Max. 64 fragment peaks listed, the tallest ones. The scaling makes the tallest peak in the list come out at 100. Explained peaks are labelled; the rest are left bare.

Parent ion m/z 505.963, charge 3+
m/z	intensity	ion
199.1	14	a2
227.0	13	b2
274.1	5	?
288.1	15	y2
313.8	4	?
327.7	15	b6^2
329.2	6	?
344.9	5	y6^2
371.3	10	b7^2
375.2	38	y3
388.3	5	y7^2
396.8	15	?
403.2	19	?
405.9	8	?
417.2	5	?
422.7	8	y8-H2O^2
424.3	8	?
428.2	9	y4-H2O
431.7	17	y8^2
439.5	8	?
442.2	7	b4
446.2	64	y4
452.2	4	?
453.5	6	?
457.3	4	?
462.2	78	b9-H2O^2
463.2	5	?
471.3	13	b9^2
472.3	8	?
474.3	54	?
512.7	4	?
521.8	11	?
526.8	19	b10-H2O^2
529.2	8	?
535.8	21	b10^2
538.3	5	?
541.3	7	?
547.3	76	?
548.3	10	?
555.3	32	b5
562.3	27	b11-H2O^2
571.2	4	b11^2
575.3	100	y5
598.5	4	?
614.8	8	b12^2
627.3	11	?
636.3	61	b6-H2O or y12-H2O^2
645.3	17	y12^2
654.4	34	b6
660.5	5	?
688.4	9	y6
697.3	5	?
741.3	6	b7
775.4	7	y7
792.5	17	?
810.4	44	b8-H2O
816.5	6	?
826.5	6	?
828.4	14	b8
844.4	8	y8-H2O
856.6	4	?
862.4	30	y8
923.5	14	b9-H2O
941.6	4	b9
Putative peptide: LISQIVSSIT(+27.99)ASLR, 0.65; alternatively LISQIVSSITAS(+27.99)LR, 0.20
The site of the modification is ambiguous.

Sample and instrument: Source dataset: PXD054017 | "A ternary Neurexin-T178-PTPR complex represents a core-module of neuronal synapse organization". The study covers Mus musculus and Rattus norvegicus. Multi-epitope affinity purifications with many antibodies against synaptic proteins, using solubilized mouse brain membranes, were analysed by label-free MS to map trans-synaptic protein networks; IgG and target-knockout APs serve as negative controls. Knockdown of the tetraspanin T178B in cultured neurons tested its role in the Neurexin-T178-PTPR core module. The proteins underwent trypsin digestion. Method used for fragmentation: CID. The fragment scans are low resolution (about ±0.5 m/z).